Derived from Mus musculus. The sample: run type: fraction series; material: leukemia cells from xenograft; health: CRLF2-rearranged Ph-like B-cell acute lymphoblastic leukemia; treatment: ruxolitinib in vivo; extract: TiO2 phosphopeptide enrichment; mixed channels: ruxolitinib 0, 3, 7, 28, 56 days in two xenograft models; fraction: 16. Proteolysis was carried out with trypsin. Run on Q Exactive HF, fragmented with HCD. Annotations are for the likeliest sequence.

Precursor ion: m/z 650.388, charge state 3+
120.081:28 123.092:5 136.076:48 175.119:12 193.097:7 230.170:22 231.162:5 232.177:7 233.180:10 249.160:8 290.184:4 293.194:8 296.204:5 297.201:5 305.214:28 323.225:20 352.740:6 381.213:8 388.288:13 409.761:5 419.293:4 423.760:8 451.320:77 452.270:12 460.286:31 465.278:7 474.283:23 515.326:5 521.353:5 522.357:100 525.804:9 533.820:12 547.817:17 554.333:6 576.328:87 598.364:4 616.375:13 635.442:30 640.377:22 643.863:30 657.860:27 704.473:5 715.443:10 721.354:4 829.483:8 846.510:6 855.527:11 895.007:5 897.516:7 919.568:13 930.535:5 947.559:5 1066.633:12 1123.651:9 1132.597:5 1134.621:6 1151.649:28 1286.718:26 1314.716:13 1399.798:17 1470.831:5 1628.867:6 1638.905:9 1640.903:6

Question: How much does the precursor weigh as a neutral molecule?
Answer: Computed: 1948.142 Da. Method: (m/z − 1.00728) × 3.

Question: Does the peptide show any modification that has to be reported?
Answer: Yes, the following: a TMTpro tag on the N-terminus and a TMTpro tag on K12.

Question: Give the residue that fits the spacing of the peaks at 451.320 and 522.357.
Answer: Spacing 71.037 -> alanine (A), residue mass 71.037.

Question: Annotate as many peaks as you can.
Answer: 451.320 = y_1 +K[+304.2071] | 522.357 = y_2 +A | 635.442 = y_3 +I | 855.527 = y_5 +GY | 231.162 = b_1^2+ +[+304.2071]-R | 846.510 = b_5 | 423.760 = b_5^2+ | 947.559 = b_6 +T | 474.283 = b_6^2+ | 547.817 = b_7^2+ +F | 1151.649 = b_8 +G | 576.328 = b_8^2+ | 1314.716 = b_9 +Y | 657.860 = b_9^2+ | 1399.798 = y_10-H2O | 1470.831 = y_11-H2O | 515.326 = b_2-NH3 | 616.375 = b_3-NH3 | 715.443 = b_4-NH3 | 829.483 = b_5-NH3 | 930.535 = b_6-NH3 | 465.278 = b_6-H2O^2+ | 1134.621 = b_8-NH3 | 919.568 = a_6 | 1123.651 = a_8 | 1286.718 = a_9 | 120.081 = immonium F | 136.076 = immonium Y | 305.214 = intact tag

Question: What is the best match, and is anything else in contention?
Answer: [+304.2071]-RATVNTFGYIAK[+304.2071]
Match probability: 0.99

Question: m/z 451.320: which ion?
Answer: The peak at m/z 451.320 belongs to y_1, i.e. the last residue (K), charge 1+.

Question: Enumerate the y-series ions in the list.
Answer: y1, y2, y3 and y5.